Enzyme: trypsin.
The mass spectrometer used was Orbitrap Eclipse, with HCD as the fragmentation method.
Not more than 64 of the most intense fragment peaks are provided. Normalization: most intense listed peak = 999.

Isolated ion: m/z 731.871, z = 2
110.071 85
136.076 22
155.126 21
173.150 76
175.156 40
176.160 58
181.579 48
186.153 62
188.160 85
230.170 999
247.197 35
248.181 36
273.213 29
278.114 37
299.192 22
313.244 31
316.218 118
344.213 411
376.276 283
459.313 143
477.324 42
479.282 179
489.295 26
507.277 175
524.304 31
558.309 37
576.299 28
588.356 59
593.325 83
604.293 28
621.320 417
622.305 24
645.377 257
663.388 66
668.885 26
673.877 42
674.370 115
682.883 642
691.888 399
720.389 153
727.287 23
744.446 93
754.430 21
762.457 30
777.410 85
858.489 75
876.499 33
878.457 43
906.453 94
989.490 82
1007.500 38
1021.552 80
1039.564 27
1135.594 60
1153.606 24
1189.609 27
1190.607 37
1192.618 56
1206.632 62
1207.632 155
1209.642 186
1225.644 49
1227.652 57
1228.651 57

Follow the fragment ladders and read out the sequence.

The precursor, m/z 731.871 with charge state 2+, has neutral mass 1461.727 Da.

b series (read from the N-terminus; start 1.007, a proton):
b1 344.213: +343.206 = N with the terminal +229.16
b2 507.277: +163.064 = Y
b3 621.320: +114.043 = N
b4 720.389: +99.069 = V
b5 777.410: +57.021 = G
b6 906.453: +129.043 = E
MH+ less water exceeds the last b ion by 538.27, corresponding to an unread stretch

These singly charged ions give only part of the sequence: [TMT6plex]-NYNVGE<gap 538.27>.

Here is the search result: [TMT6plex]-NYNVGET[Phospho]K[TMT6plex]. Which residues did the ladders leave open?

538.27 = T[Phospho]K[TMT6plex] (calculated 538.272)
Calculated mass 1461.727 Da; observed 1461.727 Da.

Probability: 0.99
Peak annotations:
ion	m/z
immonium Y	136.08
intact tag	230.17
int(YN)	278.11
a1	316.22
b1	344.21
y1	376.28
y2-H3PO4	459.31
a2	479.28
b2	507.28
y3-H3PO4	588.36
a3	593.33
b3-NH3	604.29
b3	621.32
y4-H3PO4	645.38
precursor-H3PO4 2+	682.88
b4	720.39
y5-H3PO4	744.45
b5	777.41
y6-H3PO4	858.49
a6	878.46
b6	906.45
b7-H3PO4	989.49
y7-H3PO4	1021.55